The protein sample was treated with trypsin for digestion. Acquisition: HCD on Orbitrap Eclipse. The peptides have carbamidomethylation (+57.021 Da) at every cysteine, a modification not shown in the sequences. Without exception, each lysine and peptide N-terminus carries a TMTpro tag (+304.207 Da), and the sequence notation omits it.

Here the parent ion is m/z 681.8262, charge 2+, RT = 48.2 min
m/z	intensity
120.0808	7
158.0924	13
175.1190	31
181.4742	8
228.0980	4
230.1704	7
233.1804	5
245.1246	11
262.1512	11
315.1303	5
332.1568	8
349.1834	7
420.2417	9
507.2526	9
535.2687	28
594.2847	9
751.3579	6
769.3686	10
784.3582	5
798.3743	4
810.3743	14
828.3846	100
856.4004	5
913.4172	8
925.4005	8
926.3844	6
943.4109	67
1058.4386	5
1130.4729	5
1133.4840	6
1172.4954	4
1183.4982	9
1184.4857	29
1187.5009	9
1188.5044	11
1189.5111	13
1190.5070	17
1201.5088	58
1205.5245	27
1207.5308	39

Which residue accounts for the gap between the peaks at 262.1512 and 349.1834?
Taking the difference yields 87.0322, in agreement with serine (S), residue mass 87.0320.

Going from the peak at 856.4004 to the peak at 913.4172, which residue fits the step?
It works out to 57.0168, which fits glycine (G) (residue mass 57.0215).

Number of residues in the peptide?
The peptide has 10 residues.

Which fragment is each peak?
y1 +R 175.1190 | y2 +S 262.1512 | y3 +S 349.1834 | y5 +GT 507.2526 | y6 +S 594.2847 | y8 +FS 828.3846 | y9 +D 943.4109 | b1 +D 420.2417 | b2 +D 535.2687 | b4 +FS 769.3686 | b5 +S 856.4004 | b6 +G 913.4172 | y1-NH3 158.0924 | y2-NH3 245.1246 | y3-NH3 332.1568 | y8-H2O 810.3743 | y9-H2O 925.4005 | y9-NH3 926.3844 | b4-H2O 751.3579 | immonium F 120.0808

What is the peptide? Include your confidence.
DDFSSGTSSR [very high]

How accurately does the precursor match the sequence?
m/z (calc) = 681.8265; error = -0.4 ppm.

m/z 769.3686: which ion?
mz=769.3686; ion=b4; description=the first 4 residues (DDFS), charge 1+

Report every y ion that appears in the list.
y1, y2, y3, y5, y6, y8 and y9.